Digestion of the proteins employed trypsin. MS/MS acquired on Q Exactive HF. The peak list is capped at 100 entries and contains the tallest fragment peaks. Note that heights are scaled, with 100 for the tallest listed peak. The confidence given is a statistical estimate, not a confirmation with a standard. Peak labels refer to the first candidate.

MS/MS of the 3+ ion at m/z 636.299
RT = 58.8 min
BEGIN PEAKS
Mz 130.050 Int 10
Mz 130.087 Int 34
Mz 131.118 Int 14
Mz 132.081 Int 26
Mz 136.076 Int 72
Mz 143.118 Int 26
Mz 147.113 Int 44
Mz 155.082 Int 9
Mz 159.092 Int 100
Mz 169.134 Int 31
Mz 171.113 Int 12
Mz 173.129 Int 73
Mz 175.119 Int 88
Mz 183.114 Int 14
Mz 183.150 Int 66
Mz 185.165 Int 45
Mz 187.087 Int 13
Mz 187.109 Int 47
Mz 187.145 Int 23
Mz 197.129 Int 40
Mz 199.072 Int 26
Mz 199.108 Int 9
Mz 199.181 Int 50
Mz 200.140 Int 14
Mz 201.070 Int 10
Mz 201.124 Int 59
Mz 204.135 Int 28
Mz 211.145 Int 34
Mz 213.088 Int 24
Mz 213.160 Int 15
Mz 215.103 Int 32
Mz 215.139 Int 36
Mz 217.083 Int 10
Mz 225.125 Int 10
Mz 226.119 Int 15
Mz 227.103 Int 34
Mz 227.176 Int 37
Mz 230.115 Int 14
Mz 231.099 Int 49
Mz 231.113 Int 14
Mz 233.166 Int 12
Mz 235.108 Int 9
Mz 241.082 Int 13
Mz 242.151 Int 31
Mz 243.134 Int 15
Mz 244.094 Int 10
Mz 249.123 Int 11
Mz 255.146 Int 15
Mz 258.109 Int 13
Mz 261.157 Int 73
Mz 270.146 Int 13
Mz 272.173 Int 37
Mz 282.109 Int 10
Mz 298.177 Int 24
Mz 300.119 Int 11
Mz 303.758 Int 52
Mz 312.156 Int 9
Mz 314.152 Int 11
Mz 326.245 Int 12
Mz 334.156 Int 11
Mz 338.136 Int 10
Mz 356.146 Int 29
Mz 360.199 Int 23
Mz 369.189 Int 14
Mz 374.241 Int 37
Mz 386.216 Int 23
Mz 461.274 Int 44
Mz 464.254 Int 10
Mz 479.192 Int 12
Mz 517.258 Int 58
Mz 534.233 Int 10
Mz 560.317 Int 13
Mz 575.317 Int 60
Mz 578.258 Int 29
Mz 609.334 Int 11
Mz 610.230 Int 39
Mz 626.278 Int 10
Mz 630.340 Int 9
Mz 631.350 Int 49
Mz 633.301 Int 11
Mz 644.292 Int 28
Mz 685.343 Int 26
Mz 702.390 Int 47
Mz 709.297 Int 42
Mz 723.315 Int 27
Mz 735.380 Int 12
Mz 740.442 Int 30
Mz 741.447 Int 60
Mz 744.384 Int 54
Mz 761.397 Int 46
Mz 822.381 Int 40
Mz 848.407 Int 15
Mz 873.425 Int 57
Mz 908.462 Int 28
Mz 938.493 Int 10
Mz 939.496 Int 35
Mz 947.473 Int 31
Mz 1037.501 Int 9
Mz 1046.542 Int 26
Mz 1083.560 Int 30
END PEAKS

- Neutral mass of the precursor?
  In daltons, 1905.875, from (m/z − 1.00728) × 3.

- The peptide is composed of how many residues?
  17 amino acid residues.

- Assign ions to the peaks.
  130.087 y1-NH3, 147.113 y1, 159.092 Imm-W, 187.109 y2-NH3, 204.135 y2, 225.125 b2-NH3, 242.151 b2, 261.157 y3, 338.136 int EPE-H2O, 356.146 int EPE, 374.241 y4, 461.274 y5, 575.317 y6, 626.278 b6-H2O, 644.292 b6, 761.397 y7, 908.462 y8, 1037.501 y9

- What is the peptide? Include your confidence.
  IQEGSEPEEFWNSLGGK
ID confidence: high
Alternatives: none

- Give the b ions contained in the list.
  b2 and b6.